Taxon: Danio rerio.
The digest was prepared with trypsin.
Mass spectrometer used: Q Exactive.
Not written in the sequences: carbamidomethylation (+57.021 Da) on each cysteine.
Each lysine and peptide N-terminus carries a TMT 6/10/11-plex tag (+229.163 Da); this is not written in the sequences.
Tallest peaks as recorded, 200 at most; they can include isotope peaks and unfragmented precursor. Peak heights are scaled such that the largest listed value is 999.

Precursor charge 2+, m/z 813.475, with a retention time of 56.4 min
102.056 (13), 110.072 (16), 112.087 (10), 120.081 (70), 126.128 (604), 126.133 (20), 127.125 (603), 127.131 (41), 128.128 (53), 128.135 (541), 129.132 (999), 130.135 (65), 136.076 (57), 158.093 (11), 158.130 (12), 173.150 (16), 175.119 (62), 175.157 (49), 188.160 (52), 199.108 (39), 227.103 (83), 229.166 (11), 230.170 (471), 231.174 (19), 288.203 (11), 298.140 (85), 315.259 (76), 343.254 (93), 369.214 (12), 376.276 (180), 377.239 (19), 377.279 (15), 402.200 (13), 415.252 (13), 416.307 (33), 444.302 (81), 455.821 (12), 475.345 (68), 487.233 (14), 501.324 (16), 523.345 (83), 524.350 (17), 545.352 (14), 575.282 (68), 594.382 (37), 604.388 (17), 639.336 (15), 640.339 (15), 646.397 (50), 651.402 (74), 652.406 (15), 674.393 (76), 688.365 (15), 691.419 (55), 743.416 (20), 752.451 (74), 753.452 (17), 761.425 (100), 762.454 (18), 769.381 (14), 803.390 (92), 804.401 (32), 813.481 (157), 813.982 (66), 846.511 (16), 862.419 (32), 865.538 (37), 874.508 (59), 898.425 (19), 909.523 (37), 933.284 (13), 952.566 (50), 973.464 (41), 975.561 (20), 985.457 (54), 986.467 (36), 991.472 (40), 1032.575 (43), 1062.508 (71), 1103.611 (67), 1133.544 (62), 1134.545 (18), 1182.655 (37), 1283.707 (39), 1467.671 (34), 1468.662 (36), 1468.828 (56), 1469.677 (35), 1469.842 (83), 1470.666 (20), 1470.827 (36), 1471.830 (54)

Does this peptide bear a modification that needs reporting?
No reportable modification.

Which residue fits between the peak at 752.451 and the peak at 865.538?
The peaks are 113.087 apart, matching leucine or isoleucine (L/I) with residue mass 113.084.

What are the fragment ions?
376.28 (y1), 523.35 (y2), 594.38 (y3), 651.40 (y4), 752.45 (y5), 865.54 (y6), 952.57 (y7), 1182.66 (y9), 1283.71 (y10), 343.25 (b1), 444.30 (b2), 545.35 (b3), 674.39 (b4), 761.43 (b5), 874.51 (b6), 975.56 (b7), 1032.58 (b8), 1103.61 (b9), 743.42 (b5-H2O), 315.26 (a1), 416.31 (a2), 646.40 (a4), 846.51 (a6), 813.48 (p²⁺), 102.06 (imm E), 120.08 (imm F), 230.17 (cleaved tag), 126.13 (tag reporter), 126.13 (tag reporter), 127.13 (tag reporter), 127.13 (tag reporter), 128.13 (tag reporter), 128.14 (tag reporter), 129.13 (tag reporter), 130.14 (tag reporter), 231.17 (cleaved tag isotope), 377.28 (y1 isotope), 524.35 (y2 isotope), 652.41 (y4 isotope), 753.45 (y5 isotope), 813.98 (p²⁺ isotope)

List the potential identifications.
LTTESLTGAFK, near certain

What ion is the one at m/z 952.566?
At m/z 952.566: y7, corresponding to the last 7 residues (SLTGAFK), charge 1+.